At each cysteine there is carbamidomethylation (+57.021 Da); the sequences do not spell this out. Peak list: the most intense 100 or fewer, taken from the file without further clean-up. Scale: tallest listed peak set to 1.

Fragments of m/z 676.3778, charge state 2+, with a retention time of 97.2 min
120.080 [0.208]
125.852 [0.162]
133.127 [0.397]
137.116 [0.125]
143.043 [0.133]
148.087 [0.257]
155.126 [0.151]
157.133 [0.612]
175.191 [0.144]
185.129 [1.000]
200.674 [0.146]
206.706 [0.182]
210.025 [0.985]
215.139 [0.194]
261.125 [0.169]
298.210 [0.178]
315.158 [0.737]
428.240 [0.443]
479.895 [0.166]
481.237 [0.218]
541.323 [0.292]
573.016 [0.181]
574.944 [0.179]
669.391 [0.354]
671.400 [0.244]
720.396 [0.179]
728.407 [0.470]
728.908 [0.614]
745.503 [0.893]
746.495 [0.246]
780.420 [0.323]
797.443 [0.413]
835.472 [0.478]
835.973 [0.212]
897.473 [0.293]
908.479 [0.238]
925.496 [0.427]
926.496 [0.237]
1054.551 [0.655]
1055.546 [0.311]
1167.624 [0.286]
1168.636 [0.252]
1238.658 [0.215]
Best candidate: LALEQQQLICK[Label:13C(6)15N(2)]
P(correct): 0.99
Monoisotopic mass: 1350.7421 Da
Error: -0.8 ppm
Matched intensity: 50%
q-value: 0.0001
Protein match: Calcium homeostasis endoplasmic reticulum protein (CHERP, Q8IWX8)
Protein positions: 60-70
Species: Homo sapiens
Observed mass: 1350.741 Da
Order not shown by the fragments: none
Fragment assignments: y1-H2O+ at 137.12, y1+ at 155.13, a2+ at 157.13, b2+ at 185.13, b3+ at 298.21, y2+ at 315.16, y3+ at 428.24, y4+ at 541.32, y5+ at 669.39, y6-NH3+ at 780.42, y6+ at 797.44, y7-NH3+ at 908.48, y7+ at 925.50, y7+ 13C at 926.50, y8+ at 1054.55, y8+ 13C at 1055.55, y9+ at 1167.62, y9+ 13C at 1168.64, y10+ at 1238.66

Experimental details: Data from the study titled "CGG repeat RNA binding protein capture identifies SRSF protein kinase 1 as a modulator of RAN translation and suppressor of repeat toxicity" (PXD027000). Organism(s): Homo sapiens. Recorded for this sample: strain: HEK293T; material: cells; extract: FLAG pull-down of PP7-tagged RNA. Protease: trypsin. Mass spectrometer Orbitrap Fusion, fragmentation HCD.